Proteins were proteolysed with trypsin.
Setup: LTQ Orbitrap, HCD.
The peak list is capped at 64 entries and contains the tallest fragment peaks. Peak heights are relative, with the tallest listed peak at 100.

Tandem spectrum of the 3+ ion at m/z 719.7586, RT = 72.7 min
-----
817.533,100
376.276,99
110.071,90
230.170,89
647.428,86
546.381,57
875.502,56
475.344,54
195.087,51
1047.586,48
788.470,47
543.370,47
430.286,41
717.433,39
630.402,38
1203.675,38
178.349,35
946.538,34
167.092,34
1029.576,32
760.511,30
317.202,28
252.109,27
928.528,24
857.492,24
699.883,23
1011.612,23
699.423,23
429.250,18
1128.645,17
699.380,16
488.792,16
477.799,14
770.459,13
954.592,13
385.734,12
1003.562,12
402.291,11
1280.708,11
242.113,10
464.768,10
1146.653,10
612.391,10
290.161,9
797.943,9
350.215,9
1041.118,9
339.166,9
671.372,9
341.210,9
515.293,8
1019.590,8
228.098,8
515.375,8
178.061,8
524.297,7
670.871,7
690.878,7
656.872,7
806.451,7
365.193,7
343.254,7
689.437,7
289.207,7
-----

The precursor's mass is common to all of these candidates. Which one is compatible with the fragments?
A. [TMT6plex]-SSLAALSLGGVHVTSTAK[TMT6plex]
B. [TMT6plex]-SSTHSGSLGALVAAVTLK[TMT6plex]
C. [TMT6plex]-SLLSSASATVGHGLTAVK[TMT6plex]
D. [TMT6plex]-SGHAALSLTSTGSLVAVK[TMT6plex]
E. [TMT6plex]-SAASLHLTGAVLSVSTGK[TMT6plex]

[TMT6plex]-SLLSSASATVGHGLTAVK[TMT6plex], labeled C. b and y ions matched: 3 for A, 5 for B, 23 for C, 6 for D and 2 for E.

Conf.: confident, 99%
Fragment ions: 817.53 y6+, 376.28 y1+, 110.07 H immonium, 230.17 cleaved tag, 647.43 y4+, 546.38 y3+, 875.50 b7+, 475.34 y2+, 195.09 int(GH), 1047.59 b9+, 788.47 b6+, 543.37 b3+, 430.29 b2+, 717.43 b5+, 630.40 b4+, 1203.68 b11+, 946.54 b8+, 167.09 int(GH-CO), 1029.58 b9-H2O+, 760.51 y5+, 317.20 b1+, 252.11 int(GHG), 928.53 b8-H2O+, 857.49 b7-H2O+, 699.88 b13++ isotope, 1011.61 y8+, 699.42 b5-H2O+, 1128.65 b10-H2O+, 699.38 b13++, 477.80 y7++, 770.46 b6-H2O+, 954.59 y7+, 402.29 a2+, 1146.65 b10+, 612.39 b4-H2O+, 671.37 b12++ isotope, 1019.59 a9+, 515.38 a3+, 670.87 b12++, 806.45 b15++, 365.19 int(GHGL), 689.44 a5+, 289.21 a1+